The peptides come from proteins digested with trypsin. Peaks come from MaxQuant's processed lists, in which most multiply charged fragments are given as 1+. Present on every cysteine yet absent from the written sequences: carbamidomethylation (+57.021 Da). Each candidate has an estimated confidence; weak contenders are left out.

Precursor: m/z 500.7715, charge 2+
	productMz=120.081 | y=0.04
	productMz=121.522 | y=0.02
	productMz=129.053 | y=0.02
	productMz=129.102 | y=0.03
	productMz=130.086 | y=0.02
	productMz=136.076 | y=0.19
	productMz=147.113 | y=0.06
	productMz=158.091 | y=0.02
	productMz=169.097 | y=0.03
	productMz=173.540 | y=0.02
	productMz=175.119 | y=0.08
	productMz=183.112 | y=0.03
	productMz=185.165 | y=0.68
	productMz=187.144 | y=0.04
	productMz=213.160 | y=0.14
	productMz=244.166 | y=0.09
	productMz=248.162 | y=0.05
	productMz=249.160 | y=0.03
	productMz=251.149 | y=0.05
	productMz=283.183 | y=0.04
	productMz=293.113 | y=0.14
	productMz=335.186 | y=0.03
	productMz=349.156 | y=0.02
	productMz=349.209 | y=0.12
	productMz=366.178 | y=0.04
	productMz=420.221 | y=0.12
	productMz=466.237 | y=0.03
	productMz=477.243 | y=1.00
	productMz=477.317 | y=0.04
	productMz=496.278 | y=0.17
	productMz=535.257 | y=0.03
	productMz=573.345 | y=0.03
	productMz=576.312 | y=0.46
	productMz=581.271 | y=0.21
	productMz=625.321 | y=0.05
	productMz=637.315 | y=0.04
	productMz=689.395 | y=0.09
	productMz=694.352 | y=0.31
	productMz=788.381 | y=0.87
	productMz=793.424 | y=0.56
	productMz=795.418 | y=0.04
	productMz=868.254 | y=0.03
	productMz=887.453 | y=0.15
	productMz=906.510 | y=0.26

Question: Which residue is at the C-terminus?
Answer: Lysine, written K.

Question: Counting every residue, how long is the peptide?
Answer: The peptide has 8 residues.

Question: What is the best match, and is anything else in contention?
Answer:
* LVYEFTTK, very high, 99%

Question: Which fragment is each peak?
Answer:
Imm-F	120.081
y1-H2O+	129.102
y1-NH3+	130.086
Imm-Y	136.076
y1+	147.113
a2+	185.165
b2+	213.160
y2+	248.162
y3+	349.209
y4+	496.278
y5+	625.321
y6+	788.381
y7+	887.453

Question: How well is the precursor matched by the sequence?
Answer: Against the calculated m/z of 500.7711, the error is +0.7 ppm.

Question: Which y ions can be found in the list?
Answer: y1, y2, y3, y4, y5, y6 and y7.